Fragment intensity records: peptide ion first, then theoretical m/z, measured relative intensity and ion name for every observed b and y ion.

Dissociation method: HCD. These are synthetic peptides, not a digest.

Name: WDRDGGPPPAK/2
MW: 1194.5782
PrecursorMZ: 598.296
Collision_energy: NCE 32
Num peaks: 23
147.113 430 y1
218.150 30 y2
315.203 280 y3
344.146 40 b6^2+
392.672 849 b7^2+
412.255 509 y4
441.199 999 b8^2+
447.743 430 y9^2+
458.215 50 b3
489.725 210 b9^2+
505.257 70 y10^2+
509.308 200 y5
525.244 60 b10^2+
573.242 220 b4
623.351 150 y7
630.263 30 b5
687.284 879 b6
738.378 60 y8
784.337 519 b7
881.390 170 b8
894.479 30 y9
1009.506 40 y10
1049.480 430 b10

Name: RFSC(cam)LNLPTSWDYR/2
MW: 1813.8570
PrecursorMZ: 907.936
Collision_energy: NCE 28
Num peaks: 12
175.119 70 y1
338.182 999 y2
446.229 10 b7^2+
778.366 30 b6
891.451 100 b7
924.421 40 y7
1037.505 20 y8
1089.551 20 b9
1176.583 20 b10
1477.689 589 b12
1640.753 20 b13
1658.763 20 y13

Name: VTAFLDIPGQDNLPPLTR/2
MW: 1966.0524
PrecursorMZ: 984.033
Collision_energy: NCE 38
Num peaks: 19
175.119 100 y1
201.123 90 b2
272.160 60 b3
276.167 40 y2
419.229 60 b4
486.303 80 y4
532.313 30 b5
583.356 529 y5
604.325 30 y11^2+
647.340 60 b6
696.440 50 y6
810.483 310 y7
925.510 60 y8
1053.569 10 y9
1110.590 70 y10
1207.643 999 y11
1320.727 100 y12
1435.754 80 y13
1548.838 20 y14

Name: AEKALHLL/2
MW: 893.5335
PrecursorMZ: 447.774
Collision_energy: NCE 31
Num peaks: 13
132.102 440 y1
201.087 380 b2
245.186 410 y2
325.685 649 b6^2+
347.734 320 y6^2+
382.245 549 y3
400.219 180 b4
495.329 100 y4
513.303 150 b5
566.366 370 y5
650.362 999 b6
694.461 619 y6
823.504 70 y7

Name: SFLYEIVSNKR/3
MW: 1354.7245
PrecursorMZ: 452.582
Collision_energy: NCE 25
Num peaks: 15
175.119 20 y1
235.108 250 b2
302.182 20 y5^2+
348.192 30 b3
358.724 60 y6^2+
417.257 20 y3
423.246 130 y7^2+
504.289 140 y4
504.777 529 y8^2+
561.319 999 y9^2+
603.357 160 y5
634.854 60 y10^2+
716.441 120 y6
845.484 110 y7
1008.547 20 y8

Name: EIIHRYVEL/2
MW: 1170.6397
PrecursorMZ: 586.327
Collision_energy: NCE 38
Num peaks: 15
132.102 180 y1
243.134 529 b2
325.193 50 b5^2+
406.724 60 b6^2+
408.722 190 y6^2+
456.259 40 b7^2+
465.264 40 y7^2+
493.277 20 b4
649.378 110 b5
679.377 320 y5
812.441 70 b6
816.436 999 y6
911.510 90 b7
929.520 619 y7
1040.552 50 b8

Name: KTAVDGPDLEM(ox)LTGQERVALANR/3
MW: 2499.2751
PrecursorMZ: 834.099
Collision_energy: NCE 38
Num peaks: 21
175.119 999 y1
230.150 230 b2
289.162 102 y2
301.187 205 b3
360.199 205 y3
400.255 307 b4
464.770 51 y8^2+
473.283 128 y4
515.282 230 b5
544.320 256 y5
557.310 461 y10^2+
607.834 230 y11^2+
643.389 256 y6
664.376 256 y12^2+
737.893 179 y13^2+
799.490 128 y7
802.415 154 y14^2+
858.957 179 y15^2+
897.468 51 b9
993.507 282 y18^2+
1100.555 77 y20^2+

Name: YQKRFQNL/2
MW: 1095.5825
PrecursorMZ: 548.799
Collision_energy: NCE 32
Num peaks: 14
132.102 70 y1
246.145 120 y2
292.129 300 b2
403.238 70 y6^2+
426.230 80 b6^2+
467.267 190 y7^2+
483.251 180 b7^2+
576.325 100 b4
677.373 260 y5
723.394 70 b5
805.468 999 y6
851.452 340 b6
933.526 210 y7
965.495 80 b7

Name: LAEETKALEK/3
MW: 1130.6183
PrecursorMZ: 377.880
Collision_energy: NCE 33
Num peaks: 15
147.113 999 y1
185.128 342 b2
276.155 315 y2
314.171 118 b3
345.213 197 y6^2+
389.239 342 y3
409.735 105 y7^2+
460.277 749 y4
474.256 131 y8^2+
509.774 263 y9^2+
588.372 394 y5
672.356 131 b6
689.419 631 y6
818.462 618 y7
947.504 145 y8

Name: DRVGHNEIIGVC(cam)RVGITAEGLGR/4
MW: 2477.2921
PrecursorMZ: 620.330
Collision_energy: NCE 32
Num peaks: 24
175.119 30 y1
283.146 70 b5^2+
340.167 270 b6^2+
402.246 80 y4
404.688 999 b7^2+
428.225 20 b4
461.230 290 b8^2+
517.773 40 b9^2+
531.289 40 y5
546.283 20 b10^2+
565.284 110 b5
602.326 40 y6
644.843 60 y12^2+
679.327 20 b6
694.377 60 y13^2+
703.373 40 y7
722.888 679 y14^2+
779.430 649 y15^2+
808.370 70 b7
835.972 190 y16^2+
873.479 10 y9
900.493 50 y17^2+
921.454 30 b8
957.515 20 y18^2+

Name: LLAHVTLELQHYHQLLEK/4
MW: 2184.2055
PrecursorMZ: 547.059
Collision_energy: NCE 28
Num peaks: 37
147.113 150 y1
227.175 190 b2
276.155 60 y2
298.213 20 b3
315.695 10 y5^2+
318.197 20 b6^2+
389.239 60 y3
435.271 80 b4
436.907 20 y10^3+
465.756 50 y7^2+
479.921 20 y11^3+
502.324 70 y4
519.284 80 b13^3+
534.285 130 y8^2+
551.298 30 y13^3+
561.970 60 b14^3+
584.321 50 y14^3+
598.315 70 y9^2+
599.665 30 b15^3+
628.362 30 b11^2+
630.007 440 y15^3+
635.388 130 b6
653.686 999 y16^3+
654.857 250 y10^2+
680.374 50 b17^3+
691.381 749 y17^3+
719.378 310 y11^2+
748.472 50 b7
767.441 90 y6
775.920 180 y12^2+
826.444 350 y13^2+
842.452 20 b14^2+
875.978 280 y14^2+
877.514 130 b8
930.504 90 y7
944.507 20 y15^2+
1067.563 60 y8

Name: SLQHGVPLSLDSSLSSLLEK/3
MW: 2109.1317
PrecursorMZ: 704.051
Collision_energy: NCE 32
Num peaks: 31
147.113 90 y1
201.123 170 b2
276.155 130 y2
360.195 120 b7^2+
389.239 140 y3
416.737 50 b8^2+
460.253 130 b9^2+
466.241 50 b4
502.324 70 y4
516.795 40 b10^2+
523.262 160 b5
574.309 60 b11^2+
589.356 190 y5
617.825 30 b12^2+
622.331 999 b6
661.341 20 b13^2+
676.388 629 y6
719.383 20 b7
744.911 40 y14^2+
789.472 300 y7
832.468 260 b8
876.504 250 y8
891.486 40 y17^2+
919.500 220 b9
963.536 320 y9
1032.584 40 b10
1078.563 370 y10
1147.611 50 b11
1191.647 50 y11
1278.679 70 y12
1321.675 10 b13

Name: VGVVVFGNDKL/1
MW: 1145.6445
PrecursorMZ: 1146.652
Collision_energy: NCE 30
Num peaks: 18
157.097 30 b2
256.166 689 b3
260.197 160 y2
355.234 999 b4
375.224 110 y3
454.302 260 b5
489.267 180 y4
546.288 649 y5
601.371 80 b6
658.392 30 b7
693.357 959 y6
772.435 30 b8
792.425 509 y7
887.462 80 b9
891.493 190 y8
990.562 50 y9
1015.557 100 b10
1047.583 90 y10